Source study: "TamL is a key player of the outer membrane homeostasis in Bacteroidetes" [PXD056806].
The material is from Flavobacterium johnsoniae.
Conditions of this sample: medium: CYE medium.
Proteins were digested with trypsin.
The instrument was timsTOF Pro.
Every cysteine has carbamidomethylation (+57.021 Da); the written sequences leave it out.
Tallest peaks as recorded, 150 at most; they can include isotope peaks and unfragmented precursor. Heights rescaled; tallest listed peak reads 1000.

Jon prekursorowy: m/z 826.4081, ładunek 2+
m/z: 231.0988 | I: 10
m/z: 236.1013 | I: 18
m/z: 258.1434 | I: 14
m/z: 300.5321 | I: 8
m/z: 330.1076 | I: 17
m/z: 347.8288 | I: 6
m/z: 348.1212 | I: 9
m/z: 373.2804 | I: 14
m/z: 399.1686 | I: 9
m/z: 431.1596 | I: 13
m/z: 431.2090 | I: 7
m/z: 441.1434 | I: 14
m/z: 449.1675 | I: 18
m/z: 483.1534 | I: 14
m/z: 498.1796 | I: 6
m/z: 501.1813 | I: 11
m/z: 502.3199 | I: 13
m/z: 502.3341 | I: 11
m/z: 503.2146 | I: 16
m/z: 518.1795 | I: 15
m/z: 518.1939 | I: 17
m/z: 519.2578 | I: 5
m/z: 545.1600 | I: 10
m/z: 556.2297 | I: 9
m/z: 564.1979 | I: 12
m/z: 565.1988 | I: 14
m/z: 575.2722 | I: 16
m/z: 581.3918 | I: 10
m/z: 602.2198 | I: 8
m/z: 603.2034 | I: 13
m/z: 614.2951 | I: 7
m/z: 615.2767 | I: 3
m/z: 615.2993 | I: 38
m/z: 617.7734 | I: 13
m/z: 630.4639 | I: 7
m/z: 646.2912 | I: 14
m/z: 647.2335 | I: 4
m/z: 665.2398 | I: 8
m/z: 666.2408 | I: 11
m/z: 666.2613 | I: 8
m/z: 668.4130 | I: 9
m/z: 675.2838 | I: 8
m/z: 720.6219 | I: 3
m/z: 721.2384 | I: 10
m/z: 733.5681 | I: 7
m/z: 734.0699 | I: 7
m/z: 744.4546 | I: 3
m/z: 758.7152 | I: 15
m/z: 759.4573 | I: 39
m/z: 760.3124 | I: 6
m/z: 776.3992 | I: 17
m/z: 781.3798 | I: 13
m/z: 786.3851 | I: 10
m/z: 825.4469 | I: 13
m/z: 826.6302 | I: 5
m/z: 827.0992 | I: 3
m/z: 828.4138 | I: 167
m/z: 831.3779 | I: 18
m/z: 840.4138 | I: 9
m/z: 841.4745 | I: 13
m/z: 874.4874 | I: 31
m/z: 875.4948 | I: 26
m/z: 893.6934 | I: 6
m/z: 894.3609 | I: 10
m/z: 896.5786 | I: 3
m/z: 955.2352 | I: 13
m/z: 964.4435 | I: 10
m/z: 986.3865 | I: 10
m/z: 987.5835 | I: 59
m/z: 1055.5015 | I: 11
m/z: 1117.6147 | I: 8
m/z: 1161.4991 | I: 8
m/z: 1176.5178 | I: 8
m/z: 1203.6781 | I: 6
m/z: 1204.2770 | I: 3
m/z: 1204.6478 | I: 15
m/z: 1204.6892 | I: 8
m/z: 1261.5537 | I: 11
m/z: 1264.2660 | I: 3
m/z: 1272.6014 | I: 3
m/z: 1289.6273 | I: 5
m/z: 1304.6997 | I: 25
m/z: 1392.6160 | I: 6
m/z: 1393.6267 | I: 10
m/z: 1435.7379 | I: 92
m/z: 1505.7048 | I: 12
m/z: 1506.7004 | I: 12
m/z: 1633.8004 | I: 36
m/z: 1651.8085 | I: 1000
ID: TDMTSELDEKELLK
Probability: 99%
Competing matches: none
Calculated mass: 1650.8022 Da; Precursor mass error: -0.3 ppm; Intensity explained: 62%; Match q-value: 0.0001
Fragment ions: 330.1076 -> b3-H2O, 348.1212 -> b3, 373.2804 -> y3, 431.1596 -> b4-H2O, 449.1675 -> b4, 502.3199 -> y4, 518.1939 -> b5-H2O, 647.2335 -> b6-H2O, 665.2398 -> b6, 759.4573 -> y6, 760.3124 -> b7-H2O, 874.4874 -> y7, 875.4948 -> y7 isotope, 987.5835 -> y8, 1304.6997 -> y11, 1392.6160 -> b12, 1435.7379 -> y12, 1505.7048 -> b13, 1506.7004 -> b13 isotope, 1651.8085 -> precursor